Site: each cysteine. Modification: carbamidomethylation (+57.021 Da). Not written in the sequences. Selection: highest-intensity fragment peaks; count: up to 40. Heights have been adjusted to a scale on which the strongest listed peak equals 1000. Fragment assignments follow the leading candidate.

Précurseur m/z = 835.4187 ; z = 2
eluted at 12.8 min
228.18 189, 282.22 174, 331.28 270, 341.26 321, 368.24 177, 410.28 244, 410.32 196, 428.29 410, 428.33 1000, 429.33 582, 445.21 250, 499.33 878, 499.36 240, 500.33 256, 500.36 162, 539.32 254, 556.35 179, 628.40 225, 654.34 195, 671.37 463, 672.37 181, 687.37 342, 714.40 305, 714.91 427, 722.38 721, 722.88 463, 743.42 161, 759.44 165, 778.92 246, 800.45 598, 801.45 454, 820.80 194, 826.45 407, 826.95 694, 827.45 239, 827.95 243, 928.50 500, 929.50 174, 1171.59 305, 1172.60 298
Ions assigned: y3 at 331.28 | y6 at 628.40 | y7 at 743.42 | y8 at 800.45 | y9 at 928.50 | y12 at 1171.59 | y15^2 at 722.38 | y16^2 at 778.92 | b3 at 341.26 | b6 at 556.35 | b7 at 671.37 | b6-NH3 at 539.32 | b7-NH3 at 654.34 | b4-H2O or y4-H2O at 410.28 | y4 or b4 at 428.29 | y5 or b5 at 499.33 | precursor-H2O^2 at 826.45 | b7 isotope at 672.37 | y9 isotope at 929.50
ID: LLNSAGDAQGDEAPALK
Estimated probability: 0.99
PTMs: none
Elemental formula: C70H116N20O27
Precursor mass error: -5.4 ppm
Cleavages seen: 11 of 16
Order not fixed by the main ion series: S4-A5, E12-P14, A15-K17

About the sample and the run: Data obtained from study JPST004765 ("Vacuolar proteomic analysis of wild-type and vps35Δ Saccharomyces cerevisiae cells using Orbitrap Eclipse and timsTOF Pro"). This one is from Saccharomyces cerevisiae. Vacuoles isolated from stationary-phase yeast cells; label-free LC-MS/MS acquired on Orbitrap Eclipse and timsTOF Pro for cross-validation. Conditions of this sample: strain: BY4741; material: isolated vacuoles; genotype: vps35 deletion; time: stationary phase. Enzymatic digestion was performed using trypsin. Fragment m/z values are accurate only to about 0.5.